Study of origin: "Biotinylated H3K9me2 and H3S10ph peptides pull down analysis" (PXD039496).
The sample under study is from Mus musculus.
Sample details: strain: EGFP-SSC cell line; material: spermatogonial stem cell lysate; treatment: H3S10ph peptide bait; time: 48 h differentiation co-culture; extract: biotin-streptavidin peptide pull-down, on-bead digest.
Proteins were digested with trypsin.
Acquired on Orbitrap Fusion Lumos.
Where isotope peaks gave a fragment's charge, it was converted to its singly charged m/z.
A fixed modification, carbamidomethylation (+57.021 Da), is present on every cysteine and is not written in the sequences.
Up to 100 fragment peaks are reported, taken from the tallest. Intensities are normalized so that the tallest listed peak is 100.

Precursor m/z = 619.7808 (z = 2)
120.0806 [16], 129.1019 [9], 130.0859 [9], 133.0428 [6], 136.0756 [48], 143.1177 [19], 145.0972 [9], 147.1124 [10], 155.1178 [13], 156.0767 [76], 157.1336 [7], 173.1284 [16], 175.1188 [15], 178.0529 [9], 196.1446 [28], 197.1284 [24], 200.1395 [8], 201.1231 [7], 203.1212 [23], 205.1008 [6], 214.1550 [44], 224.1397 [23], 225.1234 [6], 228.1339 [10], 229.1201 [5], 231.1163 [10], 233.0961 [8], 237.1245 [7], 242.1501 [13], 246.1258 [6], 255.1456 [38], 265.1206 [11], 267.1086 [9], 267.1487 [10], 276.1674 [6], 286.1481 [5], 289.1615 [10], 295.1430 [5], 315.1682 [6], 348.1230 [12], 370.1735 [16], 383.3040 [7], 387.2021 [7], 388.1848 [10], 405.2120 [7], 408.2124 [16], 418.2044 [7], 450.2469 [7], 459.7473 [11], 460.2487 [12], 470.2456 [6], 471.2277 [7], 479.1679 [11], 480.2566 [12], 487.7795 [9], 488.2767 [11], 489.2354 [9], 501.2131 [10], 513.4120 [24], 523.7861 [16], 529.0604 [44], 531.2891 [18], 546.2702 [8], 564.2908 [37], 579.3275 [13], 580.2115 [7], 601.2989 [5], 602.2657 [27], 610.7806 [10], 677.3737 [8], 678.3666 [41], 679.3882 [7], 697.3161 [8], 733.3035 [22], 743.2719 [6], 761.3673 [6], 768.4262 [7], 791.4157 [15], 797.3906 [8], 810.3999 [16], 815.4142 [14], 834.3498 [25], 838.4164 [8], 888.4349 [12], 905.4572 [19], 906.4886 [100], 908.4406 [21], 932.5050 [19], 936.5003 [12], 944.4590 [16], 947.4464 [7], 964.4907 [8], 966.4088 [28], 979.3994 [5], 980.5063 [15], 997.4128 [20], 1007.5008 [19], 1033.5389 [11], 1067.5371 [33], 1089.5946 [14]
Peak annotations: y1 +H (156.0767), y2 +V (255.1456), y3 +D (370.1735), y4 +M (501.2131), y5 +T (602.2657), y6 +M (733.3035), y7 +T (834.3498), y8 +Y (997.4128), b2 +QL (242.1501), b3 +Y (405.2120), y8-18 (979.3994), b2-18 (224.1397), b2-17 (225.1234), b3-18 (387.2021), b3-17 (388.1848), b4-17 (489.2354), b8-18 (966.4088), a2 (214.1550), precursor-18^2+ (610.7806), internal TMD (348.1230), Y immonium (136.0756)
Candidate peptides: {"QLYTMTMDVH": "99%"}
Modifications: none; Error: -0.1 ppm; Intensity explained: 30%; Cleavages seen: 8 of 9; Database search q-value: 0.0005; Protein match: RNA cytidine acetyltransferase (Nat10, Q8K224); Protein's organism: Mus musculus; Peptide ends: one end was not made by the enzyme